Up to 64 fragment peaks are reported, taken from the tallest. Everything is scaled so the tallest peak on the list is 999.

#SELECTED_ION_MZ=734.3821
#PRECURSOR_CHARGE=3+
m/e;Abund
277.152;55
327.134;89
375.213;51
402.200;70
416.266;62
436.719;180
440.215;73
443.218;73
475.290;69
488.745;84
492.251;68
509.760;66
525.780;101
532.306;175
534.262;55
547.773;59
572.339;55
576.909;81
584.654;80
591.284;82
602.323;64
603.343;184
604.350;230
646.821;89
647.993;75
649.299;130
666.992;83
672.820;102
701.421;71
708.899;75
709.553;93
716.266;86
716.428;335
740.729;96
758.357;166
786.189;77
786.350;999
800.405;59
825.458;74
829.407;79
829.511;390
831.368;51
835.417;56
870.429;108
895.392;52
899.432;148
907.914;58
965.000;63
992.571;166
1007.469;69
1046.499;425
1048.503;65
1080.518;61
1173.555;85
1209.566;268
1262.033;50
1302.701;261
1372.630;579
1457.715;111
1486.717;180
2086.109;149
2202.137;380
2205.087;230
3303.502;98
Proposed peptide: DERTFHIFYYLLAGAKEK
Confidence in the match: high, 99%
Chemical formula: C104H153N25O28; Theoretical neutral mass: 2200.1317 Da; Precursor error: -3.3 ppm; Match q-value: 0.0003; Protein: Myosin-11 (Myh11, O08638); Precursor neutral mass: 2200.124 Da
Annotated peaks: 277.152 is int YL, 327.134 is int YY, 440.215 is int YYL, 475.290 is y4, 532.306 is y5, 534.262 is int ERTF, 603.343 is y6, 649.299 is b5, 716.428 is y7, 758.357 is a6, 786.350 is b6, 829.511 is y8, 835.417 is b13²⁺, 899.432 is b7, 992.571 is y9, 1046.499 is b8, 1209.566 is b9, 1302.701 is y11, 1372.630 is b10, 2086.109 is y17

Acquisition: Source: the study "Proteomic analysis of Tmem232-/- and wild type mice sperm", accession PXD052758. The sample was prepared from Mus musculus. The sample: material: sperm from caudal epididymis; time: 8 weeks old; multiplexed genotypes: Tmem232 knockout and wild type. enzyme=trypsin. Acquisition was done on timsTOF Pro. The peak lists were processed by MaxQuant, which moves fragments of known charge to their 1+ m/z.